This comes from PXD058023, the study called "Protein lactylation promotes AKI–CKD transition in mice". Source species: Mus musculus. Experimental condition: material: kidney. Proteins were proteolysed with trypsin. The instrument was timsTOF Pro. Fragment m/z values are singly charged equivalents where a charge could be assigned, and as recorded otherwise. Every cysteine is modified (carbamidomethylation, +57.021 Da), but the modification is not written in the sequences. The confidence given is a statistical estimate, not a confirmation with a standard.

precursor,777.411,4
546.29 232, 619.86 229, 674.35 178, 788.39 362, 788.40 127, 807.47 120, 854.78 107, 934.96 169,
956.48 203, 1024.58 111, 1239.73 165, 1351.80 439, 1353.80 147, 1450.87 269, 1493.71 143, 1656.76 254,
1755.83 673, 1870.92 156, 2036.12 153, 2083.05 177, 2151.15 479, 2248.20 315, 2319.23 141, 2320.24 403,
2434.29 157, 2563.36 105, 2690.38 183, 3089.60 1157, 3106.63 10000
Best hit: LNRPLTLSEK[+86.0368]IVYGHLDDPANQEIER [40%]
Measured neutral mass: 3105.615 Da
Peak annotations: {"3106.63": "parent", "1755.83": "y15", "2151.15": "b18", "1351.80": "b11", "788.39": "y6", "2248.20": "b19", "1450.87": "b12", "1656.76": "y14", "546.29": "y4", "619.86": "b10(2+)", "956.48": "y8", "2690.38": "b23", "674.35": "y5", "2083.05": "y17", "934.96": "y16(2+)", "2036.12": "b17", "1493.71": "y13", "2319.23": "b20", "807.47": "b13(2+)", "1024.58": "b9"}